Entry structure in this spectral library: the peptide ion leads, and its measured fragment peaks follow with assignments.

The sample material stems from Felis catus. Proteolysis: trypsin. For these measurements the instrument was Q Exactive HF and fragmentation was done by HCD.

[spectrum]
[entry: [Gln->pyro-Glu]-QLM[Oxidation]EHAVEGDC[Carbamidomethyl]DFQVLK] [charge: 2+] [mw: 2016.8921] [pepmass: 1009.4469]
     Ion m/z       Height   annotation
======================================
     147.113          826           y1
     165.102          136
     171.077          197
     183.149          158
     185.165          168   int(VL-CO)
     186.088          126
     200.103          171
     209.104          233      int(HA)
     213.160          155      int(VL)
     221.104          170
     235.108          153
     237.124          167
     242.186          156       y2-H2O
     253.094          124
     260.197          898           y2
     265.118          152
     267.109          138      int(EH)
     276.065          333 int(DC[Carbamidomethyl])
     276.135          374      int(FQ)
     277.087          158 int(M[Oxidation]E)
     308.166          121
     359.266          445           y3
     372.159          518           b3
     375.205          141     int(FQV)
     423.134          120 int(C[Carbamidomethyl]DF)
     437.210          155
     448.114          214 int(GDC[Carbamidomethyl]D)
     470.301          140       y4-NH3
     487.325          210           y4
     546.268          423
     548.250          188
     559.147          224
     574.263          798     b5-CH4SO
     577.158          231
     610.264          673           a5
     634.394          374           y5
     638.260          999           b5
     645.301          733     b6-CH4SO
     681.302          154           a6
     709.298          913           b6
     711.424          159
     725.396          203
     744.369          547     b7-CH4SO
     759.358          172        y13++
     808.366          879           b7
     853.457          128
     873.412          395     b8-CH4SO
     909.446          247           y7
     937.409          632           b8
     951.349          140
     977.452          299    p-CH4SO++
     992.479          123
    1045.458          255    b10-CH4SO
    1081.499          363           y9
    1109.457          324          b10
    1210.544          402          y10
    1309.612          430          y11
    1320.517          528    b12-CH4SO
    1380.651          436          y12
    1384.517          846          b12
    1467.583          233    b13-CH4SO
    1531.588          254          b13
    1595.647          305    b14-CH4SO
    1659.653          210          b14
Reliability: 0.99

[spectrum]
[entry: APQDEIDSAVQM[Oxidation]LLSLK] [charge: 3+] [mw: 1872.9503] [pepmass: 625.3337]
     Ion m/z       Height   annotation
======================================
      88.040          125   D immonium
     101.071          579   Q immonium
     110.072          346
     129.102          639       y1-H2O
     130.086          507       y1-NH3
     141.102          211           a2
     143.118          307   int(AV-CO)
     147.113          929           y1
     159.077          135      int(SA)
     167.082          110
     169.097          189           b2
     169.133           85
     171.113          194      int(AV)
     173.129          258   int(LS-CO)
     185.056          193
     195.076          203
     197.129           97
     201.124          149      int(LS)
     212.103          115
     226.119          533      int(PQ)
     227.176           60      int(LL)
     228.136          193      int(VQ)
     233.132          141 int(M[Oxidation]L-CO)
     244.091           70      int(QD)
     259.074          328
     260.197          340           y2
     261.127          104 int(M[Oxidation]L)
     276.100          199 int(QM[Oxidation])
     296.197          138 int(LLS-H2O)
     297.154           88           b3
     314.208          100     int(LLS)
     325.188           97
     341.145          668     int(PQD)
     344.165          102
     347.229          999           y3
     372.158          254
     374.210          137 int(M[Oxidation]LL)
     389.187          147 int(QM[Oxidation]L)
     412.181          239           b4
     415.745          120     y7-H2O++
     442.191          111
     460.313          394           y4
     470.188          532    int(PQDE)
     513.231          113           a5
     523.207           96
     541.225          543           b5
     555.276          124
     573.400          310           y5
     583.275          296   int(PQDEI)
     654.315          281           b6
     656.434          338     y6-CH4SO
     698.297          300  int(PQDEID)
     720.438          265           y6
     721.428           93
     767.465          401
     769.337          254           b7
     784.496          381     y7-CH4SO
     830.479           84       y7-H2O
     831.466          248       y7-NH3
     838.356          260       b8-H2O
     848.500          210           y7
     856.371          171           b8
     883.555          154
     927.406          217           b9
Reliability: 0.99

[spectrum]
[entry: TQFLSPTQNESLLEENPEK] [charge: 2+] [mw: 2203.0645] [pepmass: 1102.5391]
     Ion m/z       Height   annotation
======================================
     155.081           90
     157.134          107
     169.134          130
     171.077          245
     175.119          222
     185.093          106
     187.144          357
     195.076          146
     197.129          224
     199.107           90
     200.102           98
     201.124           99
     211.145           97
     212.104          108       b2-H2O
     215.140          275
     227.104          115
     227.176          104
     230.114          999           b2
     233.166           89
     242.150          140
     270.145          113
     271.141          116
     298.176          146     int(LSP)
     298.213           91
     299.135           93
     315.168          114
     344.186           93
     348.193          107     int(FLS)
     365.220          166
     373.210          298           y3
     377.182          467           b3
     393.213          108
     442.244          114
     487.257          109           y4
     570.245           94
     586.298          126
     657.374          107
     699.423           98
     725.402          182
     745.329          112           y6
     812.507          108
     853.461          128
     858.420          157           y7
     924.494          120
     949.022          123
    1002.512          170
    1058.545          106           y9
    1084.568          100
    1105.587          109
    1150.633           85
    1169.610           92
    1187.577           99          y10
    1193.628          123
    1205.632          110
    1248.650          119
    1249.151          237
    1301.643           90          y11
    1305.175           85
    1305.691          186
    1405.226          115
    1513.801          179
    1514.793          398
    1627.781          293          y14
    1714.817          155          y15
Reliability: 0.99